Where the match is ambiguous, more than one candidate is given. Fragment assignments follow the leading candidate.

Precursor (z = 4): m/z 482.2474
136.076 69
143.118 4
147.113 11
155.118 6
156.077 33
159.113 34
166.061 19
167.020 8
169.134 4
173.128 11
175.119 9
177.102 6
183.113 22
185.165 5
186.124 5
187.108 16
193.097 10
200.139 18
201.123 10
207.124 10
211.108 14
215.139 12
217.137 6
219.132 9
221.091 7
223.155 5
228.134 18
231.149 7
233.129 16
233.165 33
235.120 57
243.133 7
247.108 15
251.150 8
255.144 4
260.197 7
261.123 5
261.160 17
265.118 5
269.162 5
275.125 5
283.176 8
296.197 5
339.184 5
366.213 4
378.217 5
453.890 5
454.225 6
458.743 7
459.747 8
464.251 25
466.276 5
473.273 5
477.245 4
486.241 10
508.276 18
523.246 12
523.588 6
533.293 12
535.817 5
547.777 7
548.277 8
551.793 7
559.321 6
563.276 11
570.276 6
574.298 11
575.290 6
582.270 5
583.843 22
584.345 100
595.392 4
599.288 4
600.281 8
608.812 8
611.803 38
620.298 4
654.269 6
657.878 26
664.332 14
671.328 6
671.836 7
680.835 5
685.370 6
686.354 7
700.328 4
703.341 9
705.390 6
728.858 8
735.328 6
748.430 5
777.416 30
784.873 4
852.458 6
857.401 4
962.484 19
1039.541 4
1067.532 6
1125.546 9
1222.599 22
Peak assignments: 156.077 y(1)+ +H, 269.162 y(2)+ +L, 366.213 y(3)+ +P, 962.484 y(8)+, 1125.546 y(9)+ +Y, 563.276 y(9)++, 1222.599 y(10)+ +P, 611.803 y(10)++, 453.890 y(11)+++ +H, 728.858 y(12)++ +P, 486.241 y(12)+++, 228.134 b(2)+ +LN, 251.150 y(2)-H2O+, 784.873 y(13)-NH3++, 211.108 b(2)-NH3+, 686.354 b(6)-H2O+, 200.139 a(2)+, 454.225 internal-NLEP, 477.245 internal-LEPH, 136.076 imm Y
Likeliest peptide: LNLEPHPYGGYYRPLH
Assignment confidence: secure, 99%
Formula: C91H128N24O23 | Monoisotopic mass: 1924.9584 Da | Precursor mass error: +1.1 ppm | Cleavages seen: 9 of 15 | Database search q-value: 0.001 | Species: Nematostella vectensis | Neutral mass: 1924.960 Da | Stretches of unproven order: L1-N2, L3-E4, G9-R13

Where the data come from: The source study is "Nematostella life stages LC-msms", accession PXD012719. The sample is from Nematostella vectensis. Digestion protease: trypsin. Acquisition details: instrument Q Exactive, fragmentation HCD.